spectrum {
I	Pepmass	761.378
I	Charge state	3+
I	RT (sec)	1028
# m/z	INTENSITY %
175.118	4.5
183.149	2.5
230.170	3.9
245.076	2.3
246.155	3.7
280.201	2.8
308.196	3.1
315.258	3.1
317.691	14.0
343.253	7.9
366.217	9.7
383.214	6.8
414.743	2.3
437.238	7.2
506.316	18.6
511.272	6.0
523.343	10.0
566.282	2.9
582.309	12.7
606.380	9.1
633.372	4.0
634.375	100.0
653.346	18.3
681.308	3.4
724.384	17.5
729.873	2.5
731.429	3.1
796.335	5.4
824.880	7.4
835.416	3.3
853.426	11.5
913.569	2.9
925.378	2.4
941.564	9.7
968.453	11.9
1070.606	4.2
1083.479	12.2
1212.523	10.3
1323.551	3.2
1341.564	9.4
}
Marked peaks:
| m/z | ion |
|---|---|
| 175.118 | y1 |
| 246.155 | y2 |
| 383.214 | y3 |
| 511.272 | y4 |
| 582.309 | y5 |
| 653.346 | y6 |
| 724.384 | y7 |
| 853.426 | y8 |
| 968.453 | y9 |
| 1083.479 | y10 |
| 1212.523 | y11 |
| 1341.564 | y12 |
| 824.880 | y15^2 |
| 343.253 | b1 |
| 506.316 | b2 |
| 634.375 | b3 |
| 731.429 | b4 |
| 941.564 | b6 |
| 1070.606 | b7 |
| 835.416 | y8-H2O |
| 1323.551 | y12-H2O |
| 315.258 | a1 |
| 606.380 | a3 |
| 913.569 | a6 |
| 245.076 | int(ED) |
| 308.196 | int(PPI) |
| 437.238 | int(PPIE) |
| 566.282 | int(PPIEE) |
| 681.308 | int(PPIEED) |
| 230.170 | cleaved tag |
Top candidate: (tmt)-IYQPPIEEDDEAAAQHAR
Confidence: almost certain
Modified residues: a TMT 6/10/11-plex tag on the N-terminus | Explained intensity: 85% | Protein: Putative GTP binding protein (CTHT_0061230, G0SF92)

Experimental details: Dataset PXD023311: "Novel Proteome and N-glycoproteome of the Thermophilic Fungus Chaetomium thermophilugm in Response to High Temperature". Organism(s): Thermochaetoides thermophila. Recorded for this sample: strain: CGMCC 3.17990; material: mycelium; medium: CCM medium; time: 3 days growth; temperature: 30, 50 and 55 °C mixed in one TMT set; fraction: 8. Digestion protease: trypsin. The instrument in this experiment was Q Exactive Plus; ions were fragmented by HCD.